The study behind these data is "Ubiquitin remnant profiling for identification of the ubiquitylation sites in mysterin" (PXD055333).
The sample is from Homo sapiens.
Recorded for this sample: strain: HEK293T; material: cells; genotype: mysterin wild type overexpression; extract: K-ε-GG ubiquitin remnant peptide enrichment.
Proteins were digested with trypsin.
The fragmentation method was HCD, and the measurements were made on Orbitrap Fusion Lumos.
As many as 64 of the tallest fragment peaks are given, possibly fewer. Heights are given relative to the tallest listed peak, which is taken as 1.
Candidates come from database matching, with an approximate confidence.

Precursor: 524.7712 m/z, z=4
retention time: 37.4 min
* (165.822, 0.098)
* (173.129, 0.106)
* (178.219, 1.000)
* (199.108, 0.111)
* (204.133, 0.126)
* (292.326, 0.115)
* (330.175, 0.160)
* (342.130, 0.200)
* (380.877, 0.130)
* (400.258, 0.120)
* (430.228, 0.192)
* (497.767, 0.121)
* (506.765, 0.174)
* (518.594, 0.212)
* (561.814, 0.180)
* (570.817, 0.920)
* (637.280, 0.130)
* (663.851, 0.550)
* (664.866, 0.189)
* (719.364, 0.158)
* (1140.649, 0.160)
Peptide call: VGK[+114.0429]NEQGEPEDLKKPEGK
Match confidence: probable
Modifications: a diglycine remnant of ubiquitin on K3
Molecular formula: C88H146N26O33
Mass error: +0.5 ppm
Explained intensity: 50%
Bonds covered: 5 of 17
Protein's organism: Homo sapiens
Residues whose order the peaks leave open: V1-Q6, G7-E8, P9-D11, L12-K14, P15-E16, G17-K18
Assigned peaks: 204.133 y2 +GK, 430.228 y4 +PE, 400.258 y7²⁺ +LKK, 570.817 y10²⁺ +PED, 380.877 y10³⁺, 663.851 y12²⁺ +GE, 561.814 y10-H2O²⁺, 719.364 y13-NH3²⁺, 342.130 PED internal